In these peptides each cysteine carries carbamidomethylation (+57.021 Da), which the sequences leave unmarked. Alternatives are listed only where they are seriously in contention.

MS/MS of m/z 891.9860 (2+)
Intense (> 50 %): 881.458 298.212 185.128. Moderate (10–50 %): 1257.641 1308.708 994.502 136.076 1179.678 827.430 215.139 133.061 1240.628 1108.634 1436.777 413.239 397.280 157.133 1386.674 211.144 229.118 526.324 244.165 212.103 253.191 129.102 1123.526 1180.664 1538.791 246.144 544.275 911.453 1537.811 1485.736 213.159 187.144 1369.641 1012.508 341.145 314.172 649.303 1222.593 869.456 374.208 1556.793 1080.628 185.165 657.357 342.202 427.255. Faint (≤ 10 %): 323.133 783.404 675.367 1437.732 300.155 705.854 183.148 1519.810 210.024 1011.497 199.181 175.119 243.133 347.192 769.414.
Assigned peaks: y1 +N 133.061; y2 +L 246.144; y3 +T 347.192; y11 1257.641; y12 +E 1386.674; y13 +V 1485.736; b2 +AL 185.128; b3 +I 298.212; b4 +V 397.280; b5 +E 526.324; b10 1108.634; b11 +A 1179.678; b12 +E 1308.708; b13 +Q 1436.777; b14 +T 1537.811; b14^2+ 769.414; y2-17 229.118; y11-17 1240.628; b14-18 1519.810; a2 157.133; internal IV-28 185.165; internal TL-28 187.144; internal IV 213.159; internal TL 215.139; internal EL 243.133; internal ELA 314.172; internal IVE 342.202
Best match: ALIVEPSRELAEQTLN [firm, 99%]
PTMs: none | Calculated mass: 1781.9523 Da | Matched intensity: 51% | Bond coverage: 10 of 15 | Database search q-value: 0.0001 | Species: Homo sapiens | Measured neutral mass: 1781.957 Da | Stretches of unproven order: A1-L2, P6-L10

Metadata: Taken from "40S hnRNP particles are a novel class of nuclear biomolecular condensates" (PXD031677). Sample origin: Homo sapiens. The proteins underwent trypsin digestion.